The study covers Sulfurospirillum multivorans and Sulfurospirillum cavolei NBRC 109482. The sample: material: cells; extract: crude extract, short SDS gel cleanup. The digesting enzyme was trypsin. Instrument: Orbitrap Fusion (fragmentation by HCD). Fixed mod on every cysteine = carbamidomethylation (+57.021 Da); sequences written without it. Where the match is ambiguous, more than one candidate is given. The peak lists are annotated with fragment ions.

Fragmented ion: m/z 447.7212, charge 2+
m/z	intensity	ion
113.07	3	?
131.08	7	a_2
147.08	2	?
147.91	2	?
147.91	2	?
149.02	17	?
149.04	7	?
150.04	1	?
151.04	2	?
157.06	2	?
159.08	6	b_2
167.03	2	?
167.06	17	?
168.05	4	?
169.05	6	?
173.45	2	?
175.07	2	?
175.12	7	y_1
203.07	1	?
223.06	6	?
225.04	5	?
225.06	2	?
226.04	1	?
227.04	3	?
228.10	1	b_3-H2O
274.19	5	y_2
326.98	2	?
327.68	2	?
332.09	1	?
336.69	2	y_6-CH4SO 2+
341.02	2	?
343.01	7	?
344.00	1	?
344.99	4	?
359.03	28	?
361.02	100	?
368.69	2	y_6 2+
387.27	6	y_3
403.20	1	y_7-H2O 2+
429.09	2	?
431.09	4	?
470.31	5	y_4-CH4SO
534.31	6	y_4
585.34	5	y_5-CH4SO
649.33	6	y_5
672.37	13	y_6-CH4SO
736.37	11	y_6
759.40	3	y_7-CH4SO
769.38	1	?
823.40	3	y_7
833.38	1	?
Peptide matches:
- ASSDM(ox)IVR: secure, 99%
Elemental formula: C35H63N11O14S; Theoretical neutral mass: 893.4277 Da; Cleavages seen: 7 of 7; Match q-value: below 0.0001; Protein match: dTDP-glucose 4,6-dehydratase (rfbB2, A0AA86AP28); Protein's organism: Sulfurospirillum multivorans; Residues the ladder does not order: none